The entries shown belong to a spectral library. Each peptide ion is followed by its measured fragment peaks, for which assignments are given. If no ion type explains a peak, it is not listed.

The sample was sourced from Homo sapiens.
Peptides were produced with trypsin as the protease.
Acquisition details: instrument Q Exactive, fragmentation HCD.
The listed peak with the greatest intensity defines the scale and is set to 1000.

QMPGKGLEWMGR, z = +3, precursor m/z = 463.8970
-----
101.071  394 = a1
102.055  277 = imm. E
104.053  233 = imm. M
158.092  231 = y1-NH3
159.092  331 = imm. W
175.119  888 = y1
232.113  235 = a2
232.140  296 = y2
242.096  321 = b2-H2O
283.176  307 = int(PGK)
363.179  575 = y3
488.754  246 = y8++
517.267  269 = y9++
549.259  860 = y4
565.792  965 = y10++
678.300  530 = y5
848.407  1000 = y7
1033.527  284 = y9
-----
Probability: 99%